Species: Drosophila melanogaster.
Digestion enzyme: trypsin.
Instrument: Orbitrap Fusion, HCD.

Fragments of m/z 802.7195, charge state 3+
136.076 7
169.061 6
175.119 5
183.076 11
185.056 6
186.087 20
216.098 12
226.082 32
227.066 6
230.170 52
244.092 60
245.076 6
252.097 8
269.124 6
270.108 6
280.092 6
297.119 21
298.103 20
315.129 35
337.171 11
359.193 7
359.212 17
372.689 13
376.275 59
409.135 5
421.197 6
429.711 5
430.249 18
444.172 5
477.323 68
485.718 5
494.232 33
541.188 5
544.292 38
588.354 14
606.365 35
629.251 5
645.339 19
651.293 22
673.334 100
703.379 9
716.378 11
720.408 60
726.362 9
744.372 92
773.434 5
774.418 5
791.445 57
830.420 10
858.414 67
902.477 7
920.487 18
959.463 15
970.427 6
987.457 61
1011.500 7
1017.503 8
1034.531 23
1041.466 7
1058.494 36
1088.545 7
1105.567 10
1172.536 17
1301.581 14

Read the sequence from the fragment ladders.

The neutral mass of the precursor (m/z 802.7195, 3+) is 2405.137 Da.

The y ladder begins at 19.018 (water plus a proton) and is read from the C-terminus:
y1 376.275: +357.257 = K(+229.16)
y2 477.323: +101.048 = T
y3 606.365: +129.042 = E
y4 720.408: +114.043 = N
y5 791.445: +71.037 = A
y6 920.487: +129.042 = E
y7 1034.531: +114.044 = N
y8 1105.567: +71.036 = A
Delta mass, final y ion to intact peptide (MH+): 1300.58 = a gap (residues unknown)

The b-ion series, read from the N-terminus, with a start of 1.007 (one proton):
b1 359.212: +358.205 = E with the terminal +229.16
b2 430.249: +71.037 = A
b3 544.292: +114.043 = N
b4 673.334: +129.042 = E
b5 744.372: +71.038 = A
b6 858.414: +114.042 = N
b7 987.457: +129.043 = E
b8 1058.494: +71.037 = A
b9 1172.536: +114.042 = N
b10 1301.581: +129.045 = E

The matching peptide is (+229.16)-EANEANEANEANEANETK(+229.16); 2405.135 Da is its calculated mass.

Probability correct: 0.99
Ions assigned: 376.28 y1; 477.32 y2; 606.37 y3; 720.41 y4; 791.45 y5; 920.49 y6; 1034.53 y7; 1105.57 y8; 359.21 b1; 430.25 b2; 544.29 b3; 673.33 b4; 744.37 b5; 858.41 b6; 987.46 b7; 1058.49 b8; 1172.54 b9; 1301.58 b10; 588.35 y3-H2O; 703.38 y4-NH3; 773.43 y5-H2O; 774.42 y5-NH3; 902.48 y6-H2O; 1017.50 y7-NH3; 1088.55 y8-NH3; 726.36 b5-H2O; 970.43 b7-NH3; 1041.47 b8-NH3; 645.34 a4; 716.38 a5; 830.42 a6; 959.46 a7; 186.09 int. AN; 216.10 int. NE-CO; 226.08 int. NE-H2O; 244.09 int. NE; 297.12 int. ANE-H2O; 315.13 int. ANE; 444.17 int. EANE; 230.17 whole tag